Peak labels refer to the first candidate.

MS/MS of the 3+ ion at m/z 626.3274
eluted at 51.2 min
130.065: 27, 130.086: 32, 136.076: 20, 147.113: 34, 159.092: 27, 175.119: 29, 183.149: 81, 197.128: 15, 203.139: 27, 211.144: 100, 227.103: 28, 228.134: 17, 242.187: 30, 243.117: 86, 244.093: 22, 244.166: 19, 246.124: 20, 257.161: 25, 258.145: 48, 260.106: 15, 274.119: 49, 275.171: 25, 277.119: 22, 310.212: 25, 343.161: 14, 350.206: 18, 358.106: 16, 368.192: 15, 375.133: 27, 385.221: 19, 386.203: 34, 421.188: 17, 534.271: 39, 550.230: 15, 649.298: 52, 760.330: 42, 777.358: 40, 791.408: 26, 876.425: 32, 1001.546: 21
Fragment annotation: 649.298 [y5]; 258.145 [y2-17]; 760.330 [y6-17]; 777.358 [y6]; 534.271 [y4]; 147.113 [y1]; 386.203 [y3-17]; 876.425 [y7]; 130.086 [y1-17]; 242.187 [b2]; 375.133 [internal QDM]; 159.092 [immonium W]; 791.408 [b6]; 257.161 [y2-18]; 275.171 [y2]; 310.212 [internal PLV]; 1001.546 [b8]; 385.221 [y3-18]; 421.188 [internal SWF]; 550.230 [internal SWFE]; 343.161 [internal VQD]
Possible identities:
- LKSWFEPLVQDMQQK | confident, 99%
Modifications: none; Elemental formula: C86H133N21O24S; Calculated mass: 1875.9553 Da; Precursor error: +2.7 ppm; From protein: Apolipoprotein E (APOE, F6VBP9); Position in protein: 265-279; Taxon: Equus caballus

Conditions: The sample was taken from Equus caballus. Recorded for this sample: material: synovial fluid; health: healthy; collection: post mortem, abattoir; extract: ProteoMiner low-abundance protein enrichment, on-bead tryptic digest. Digest: trypsin. Analysis was carried out on Q Exactive.